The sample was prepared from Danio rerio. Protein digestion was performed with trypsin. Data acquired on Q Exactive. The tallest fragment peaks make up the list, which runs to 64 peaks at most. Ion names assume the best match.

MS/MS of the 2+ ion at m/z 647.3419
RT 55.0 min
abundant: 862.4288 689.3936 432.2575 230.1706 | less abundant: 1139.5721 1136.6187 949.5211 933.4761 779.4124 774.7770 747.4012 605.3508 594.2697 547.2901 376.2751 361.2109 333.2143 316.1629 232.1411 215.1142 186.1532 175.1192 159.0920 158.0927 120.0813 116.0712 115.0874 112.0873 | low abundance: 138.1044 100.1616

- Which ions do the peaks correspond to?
  175.1192,y1
232.1411,y2
432.2575,y4
933.4761,y8
361.2109,b1
547.2901,b2
747.4012,b4
862.4288,b5
158.0927,y1-17
215.1142,y2-17
316.1629,y3-17
333.2143,a1
112.0873,immonium R-17
159.0920,immonium W
230.1706,whole tag

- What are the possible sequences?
  * [TMT6plex]-MWISDVTGR 0.99
Probable co-eluting peptide: [TMT6plex]-FLDSSIGIGR [z=2] - b3 605.3508, y7 689.3936, b5 779.4124, b7 949.5211